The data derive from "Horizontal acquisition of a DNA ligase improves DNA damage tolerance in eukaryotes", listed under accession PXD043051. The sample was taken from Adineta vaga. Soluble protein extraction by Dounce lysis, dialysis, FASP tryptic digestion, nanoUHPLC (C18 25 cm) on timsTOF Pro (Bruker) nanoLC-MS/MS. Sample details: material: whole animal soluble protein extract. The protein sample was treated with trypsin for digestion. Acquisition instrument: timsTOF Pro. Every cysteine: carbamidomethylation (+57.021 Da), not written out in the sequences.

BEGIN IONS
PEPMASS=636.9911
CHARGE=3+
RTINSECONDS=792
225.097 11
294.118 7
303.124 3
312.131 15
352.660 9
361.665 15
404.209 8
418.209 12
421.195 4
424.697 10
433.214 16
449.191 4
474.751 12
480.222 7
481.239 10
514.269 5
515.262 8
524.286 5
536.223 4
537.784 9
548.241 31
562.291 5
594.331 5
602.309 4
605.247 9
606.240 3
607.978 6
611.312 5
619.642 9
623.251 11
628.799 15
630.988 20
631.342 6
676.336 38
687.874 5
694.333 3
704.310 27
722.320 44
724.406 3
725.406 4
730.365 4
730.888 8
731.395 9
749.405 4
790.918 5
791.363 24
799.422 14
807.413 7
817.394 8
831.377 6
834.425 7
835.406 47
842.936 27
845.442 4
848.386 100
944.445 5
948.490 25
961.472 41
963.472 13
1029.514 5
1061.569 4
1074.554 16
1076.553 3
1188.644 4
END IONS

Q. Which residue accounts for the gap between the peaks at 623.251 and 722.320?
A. Spacing 99.069 -> valine (V), residue mass 99.068.

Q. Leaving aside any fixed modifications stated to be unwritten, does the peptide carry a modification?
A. None to report.

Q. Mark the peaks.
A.
848.39	y8
835.41	b8
722.32	b7
961.47	y9
676.34	y6
548.24	y5
704.31	b7-H2O
842.94	y16(2+)
948.49	b9
791.36	y7
630.99	precursor-H2O(3+)
433.21	y4
1074.55	y10
312.13	b3
361.67	b7(2+)
799.42	y15(2+)
418.21	b8(2+)
474.75	b9(2+)
623.25	b6
225.10	b2
424.70	y8(2+)
481.24	y9(2+)
537.78	y10(2+)
352.66	b7-H2O(2+)
731.40	y14(2+) M+1
605.25	b6-H2O
730.89	y14(2+)
817.39	b8-H2O
807.41	a8
294.12	b3-H2O
834.43	y16-NH3(2+)
607.98	y17(3+)
562.29	y16(3+)
790.92	y15-NH3(2+)
594.33	y11(2+)
944.45	y9-NH3
1061.57	b10
449.19	b4
536.22	b5
421.20	a4
730.37	b14-NH3(2+)
303.12	b6-H2O(2+)

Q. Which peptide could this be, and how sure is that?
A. SHSHSSVILIGDKDSNGR
Assignment confidence: very strong, 99%